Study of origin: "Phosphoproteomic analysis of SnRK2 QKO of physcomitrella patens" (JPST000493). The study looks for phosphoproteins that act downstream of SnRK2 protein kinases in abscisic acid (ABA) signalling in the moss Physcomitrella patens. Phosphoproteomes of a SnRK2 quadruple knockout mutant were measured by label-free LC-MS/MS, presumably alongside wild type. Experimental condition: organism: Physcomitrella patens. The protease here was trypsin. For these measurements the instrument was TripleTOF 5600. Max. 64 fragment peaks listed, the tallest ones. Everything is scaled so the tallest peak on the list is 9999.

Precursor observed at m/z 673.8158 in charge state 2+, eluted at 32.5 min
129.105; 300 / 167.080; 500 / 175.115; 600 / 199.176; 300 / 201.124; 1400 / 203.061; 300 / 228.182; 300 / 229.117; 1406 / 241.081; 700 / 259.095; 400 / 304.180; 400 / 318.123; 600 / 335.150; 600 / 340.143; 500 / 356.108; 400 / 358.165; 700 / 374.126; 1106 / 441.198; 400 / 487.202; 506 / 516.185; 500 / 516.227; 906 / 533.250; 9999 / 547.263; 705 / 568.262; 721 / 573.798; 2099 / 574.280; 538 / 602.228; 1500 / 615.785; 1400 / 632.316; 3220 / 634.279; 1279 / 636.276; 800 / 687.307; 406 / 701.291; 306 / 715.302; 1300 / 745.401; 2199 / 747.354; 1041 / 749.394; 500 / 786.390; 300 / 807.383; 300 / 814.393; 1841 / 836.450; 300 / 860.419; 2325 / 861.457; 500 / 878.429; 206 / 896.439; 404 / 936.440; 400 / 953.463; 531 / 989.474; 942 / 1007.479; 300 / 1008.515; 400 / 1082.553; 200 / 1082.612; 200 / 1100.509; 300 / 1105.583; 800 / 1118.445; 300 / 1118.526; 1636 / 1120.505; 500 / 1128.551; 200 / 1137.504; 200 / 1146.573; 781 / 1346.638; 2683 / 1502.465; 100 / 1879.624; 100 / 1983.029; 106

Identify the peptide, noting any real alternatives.
  DIEEDIVPTC[+57.0215]R - high, 99%

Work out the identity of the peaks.
a2: 201.124
b2: 229.117
y2-17: 318.123
y2: 335.150
b3: 358.165
b4: 487.202
y4-17: 516.227
y4: 533.250
b5: 602.228
y5: 632.316
b6: 715.302
y6: 745.401
a7: 786.390
b7: 814.393
y7: 860.419
y8: 989.474
y9-18: 1100.509
y9: 1118.526

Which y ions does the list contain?
y2, y4, y5, y6, y7, y8 and y9.